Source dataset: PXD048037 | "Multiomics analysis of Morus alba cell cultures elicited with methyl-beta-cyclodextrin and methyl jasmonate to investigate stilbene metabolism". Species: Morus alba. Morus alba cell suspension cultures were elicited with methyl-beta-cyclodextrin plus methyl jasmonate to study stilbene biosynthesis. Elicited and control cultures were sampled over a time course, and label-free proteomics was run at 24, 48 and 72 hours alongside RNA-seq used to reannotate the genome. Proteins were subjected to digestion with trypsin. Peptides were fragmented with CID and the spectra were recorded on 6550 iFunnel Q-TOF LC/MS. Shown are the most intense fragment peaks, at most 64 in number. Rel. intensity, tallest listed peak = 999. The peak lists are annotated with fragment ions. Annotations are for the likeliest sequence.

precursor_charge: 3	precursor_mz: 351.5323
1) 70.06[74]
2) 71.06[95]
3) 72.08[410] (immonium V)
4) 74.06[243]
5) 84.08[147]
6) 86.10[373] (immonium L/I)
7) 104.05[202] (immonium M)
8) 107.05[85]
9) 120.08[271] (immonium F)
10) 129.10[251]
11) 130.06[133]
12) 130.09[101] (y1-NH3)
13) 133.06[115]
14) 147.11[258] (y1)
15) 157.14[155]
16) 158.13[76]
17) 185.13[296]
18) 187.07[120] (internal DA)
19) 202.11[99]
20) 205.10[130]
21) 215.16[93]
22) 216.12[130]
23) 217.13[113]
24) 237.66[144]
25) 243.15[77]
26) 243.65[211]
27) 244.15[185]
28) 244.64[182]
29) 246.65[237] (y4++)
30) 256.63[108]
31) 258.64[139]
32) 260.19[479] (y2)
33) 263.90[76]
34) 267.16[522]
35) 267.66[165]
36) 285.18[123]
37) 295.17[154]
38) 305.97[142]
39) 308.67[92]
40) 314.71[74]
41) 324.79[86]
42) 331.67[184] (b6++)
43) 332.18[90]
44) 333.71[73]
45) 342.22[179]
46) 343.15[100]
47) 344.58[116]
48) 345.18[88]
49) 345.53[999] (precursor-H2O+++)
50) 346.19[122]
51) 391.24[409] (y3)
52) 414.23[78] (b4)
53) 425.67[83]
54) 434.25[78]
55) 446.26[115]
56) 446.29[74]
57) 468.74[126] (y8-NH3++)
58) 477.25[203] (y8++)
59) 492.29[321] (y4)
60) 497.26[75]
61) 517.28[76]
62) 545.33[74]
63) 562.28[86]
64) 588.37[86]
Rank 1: VKDAFTMIK (prob. 99%)
Modified residues: none; Mass error: +1.4 ppm; Cleavages seen: 6 of 8; From protein: Patellin-3 (L484_008304, W9RNQ0); Residues: 324-332